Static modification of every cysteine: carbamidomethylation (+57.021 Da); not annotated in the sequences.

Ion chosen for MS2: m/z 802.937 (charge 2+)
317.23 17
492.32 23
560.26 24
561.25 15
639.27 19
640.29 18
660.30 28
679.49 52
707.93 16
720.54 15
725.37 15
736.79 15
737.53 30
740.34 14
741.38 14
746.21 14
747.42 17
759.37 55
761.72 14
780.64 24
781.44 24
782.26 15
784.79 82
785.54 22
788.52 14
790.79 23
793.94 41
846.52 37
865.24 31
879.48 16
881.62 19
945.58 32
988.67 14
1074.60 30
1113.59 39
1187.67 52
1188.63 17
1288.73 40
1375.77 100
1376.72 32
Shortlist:
  HIQIPSGIVEITSPN (confidence 99%)
Modified residues: none; Formula: C71H117N19O23; Calculated mass: 1603.8570 Da; Share of listed intensity explained: 50%; Protein match: Immunoglobulin superfamily containing leucine-rich repeat protein (ISLR, O14498); Location: 270-284; Taxon: Homo sapiens; Observed mass: 1603.859 Da; Cleavage: one end was not made by the enzyme; Residues whose order the peaks leave open: H1-I4, P5-I8, P14-N15
Fragment matches: 317.23 -> y3, 660.30 -> y6, 759.37 -> y7, 1113.59 -> y11, 492.32 -> b4, 846.52 -> b8, 945.58 -> b9, 1074.60 -> b10, 1187.67 -> b11, 1288.73 -> b12, 1375.77 -> b13, 741.38 -> y7-H2O, 793.94 -> precursor-H2O++, 1188.63 -> b11 isotope, 1376.72 -> b13 isotope

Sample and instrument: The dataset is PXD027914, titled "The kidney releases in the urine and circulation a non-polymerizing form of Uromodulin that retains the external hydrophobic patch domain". Taxon: Homo sapiens. Recorded for this sample: method: Orbitrap Fusion Lumos, chymotrypsin digest, CID. Protease: chymotrypsin. MS2 fragmentation method: CID. Fragment tolerance: 0.5 m/z.